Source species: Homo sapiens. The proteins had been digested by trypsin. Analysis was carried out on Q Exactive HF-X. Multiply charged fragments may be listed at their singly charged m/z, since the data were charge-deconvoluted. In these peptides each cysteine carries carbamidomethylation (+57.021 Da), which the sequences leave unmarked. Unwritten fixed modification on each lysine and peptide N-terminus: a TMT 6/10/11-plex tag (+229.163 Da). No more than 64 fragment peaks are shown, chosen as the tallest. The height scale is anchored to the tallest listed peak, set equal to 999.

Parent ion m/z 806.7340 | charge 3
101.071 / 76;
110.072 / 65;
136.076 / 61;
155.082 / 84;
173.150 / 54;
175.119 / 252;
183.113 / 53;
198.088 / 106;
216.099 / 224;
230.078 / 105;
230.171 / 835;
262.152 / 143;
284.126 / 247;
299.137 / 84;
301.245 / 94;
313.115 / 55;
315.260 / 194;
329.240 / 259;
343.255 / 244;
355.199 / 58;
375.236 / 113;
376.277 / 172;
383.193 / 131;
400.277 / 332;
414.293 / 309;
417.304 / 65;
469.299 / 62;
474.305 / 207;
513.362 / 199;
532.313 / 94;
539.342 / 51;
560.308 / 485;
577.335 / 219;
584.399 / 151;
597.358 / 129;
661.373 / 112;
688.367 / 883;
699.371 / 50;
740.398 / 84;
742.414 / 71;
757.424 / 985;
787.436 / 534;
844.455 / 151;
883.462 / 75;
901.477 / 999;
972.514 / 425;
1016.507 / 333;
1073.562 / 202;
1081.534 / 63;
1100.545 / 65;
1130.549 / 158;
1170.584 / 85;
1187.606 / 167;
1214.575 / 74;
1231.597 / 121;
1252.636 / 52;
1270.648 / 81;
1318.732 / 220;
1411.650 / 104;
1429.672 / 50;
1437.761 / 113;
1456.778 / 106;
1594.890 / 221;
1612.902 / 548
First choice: VACQVNDNTNTAGSPGEVLSR - very high, 99%
Molecular formula: C95[13C]4H165N30[15N]O37S
Matched intensity: 71%
Bonds covered: 17 of 20
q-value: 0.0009
Protein's organism: Homo sapiens
Marked peaks:
101.07: imm. Q
155.08: int PG
175.12: y(1)
198.09: int NT-H2O
216.10: int NT
230.08: int ND
230.17: tag ion
262.15: y(2)
284.13: int PGE
299.14: int GSPG
301.25: a(1)
329.24: b(1)
375.24: y(3)
383.19: int PGEV
400.28: b(2)
474.31: y(4)
532.31: a(3)
560.31: b(3)
688.37: b(4)
740.40: y(7)-NH3
757.42: y(7)
787.44: b(5)
844.46: y(8)
883.46: b(6)-H2O
901.48: b(6)
972.51: y(10)
1016.51: b(7)
1073.56: y(11)
1130.55: b(8)
1170.58: y(12)-NH3
1187.61: y(12)
1214.58: b(9)-NH3
1231.60: b(9)
1270.65: y(13)-H2O
1429.67: b(11)-NH3